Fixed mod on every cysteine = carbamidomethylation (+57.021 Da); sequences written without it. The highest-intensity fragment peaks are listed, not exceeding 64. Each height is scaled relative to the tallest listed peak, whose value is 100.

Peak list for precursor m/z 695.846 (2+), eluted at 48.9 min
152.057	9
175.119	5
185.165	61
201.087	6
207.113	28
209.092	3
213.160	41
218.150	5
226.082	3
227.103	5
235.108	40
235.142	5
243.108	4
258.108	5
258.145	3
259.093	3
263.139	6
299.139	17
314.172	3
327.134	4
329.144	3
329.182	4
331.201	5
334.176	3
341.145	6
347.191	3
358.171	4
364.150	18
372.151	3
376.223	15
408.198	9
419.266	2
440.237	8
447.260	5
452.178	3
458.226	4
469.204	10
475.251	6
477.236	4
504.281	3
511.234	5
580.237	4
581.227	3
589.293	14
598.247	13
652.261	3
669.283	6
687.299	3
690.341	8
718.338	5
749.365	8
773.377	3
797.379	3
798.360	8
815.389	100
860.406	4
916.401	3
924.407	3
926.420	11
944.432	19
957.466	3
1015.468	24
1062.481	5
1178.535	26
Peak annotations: 815.389 [y7] | 185.165 [a2] | 213.160 [b2] | 235.108 [int(YA)] | 207.113 [int(YA-CO)] | 1178.535 [y10] | 1015.468 [y9] | 944.432 [y8] | 364.150 [int(YAE)] | 376.223 [b3] | 589.293 [y5] | 598.247 [int(PENQE)] | 926.420 [y8-H2O] | 469.204 [int(PENQ)] | 408.198 [y7²⁺] | 798.360 [y7-NH3] | 341.145 [int(PEN)] | 201.087 [int(AE)] | 669.283 [int(PENQEA)] | 475.251 [y4] | 263.139 [int(VY)] | 258.108 [int(QE)] | 218.150 [y2] | 718.338 [y6] | 235.142 [int(VY-CO)] | 447.260 [b4] | 227.103 [int(EP)] | 243.108 [int(NQ)] | 458.226 [y4-NH3] | 329.182 [y3-H2O] | 347.191 [y3] | 797.379 [y7-H2O] | 372.151 [int(ENQ)] | 209.092 [int(EP-H2O)] | 334.176 [int(VYA)] | 329.144 [int(QEA)] | 419.266 [a4]
Rank 1: LVYAEPENQEAK
Assignment confidence: near certain, 99%
PTMs: none
Chemical formula: C61H95N15O22
Theoretical neutral mass: 1389.6776 Da
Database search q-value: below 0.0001

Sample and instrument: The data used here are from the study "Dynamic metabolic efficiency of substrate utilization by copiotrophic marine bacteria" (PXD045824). The study's record names Alteromonas macleodii and Ruegeria pomeroyi DSS-3. Recorded for this sample: strain: DSS-3; material: cells; medium: glucose + acetate. Digestion enzyme: trypsin. Instrument used: Orbitrap Fusion.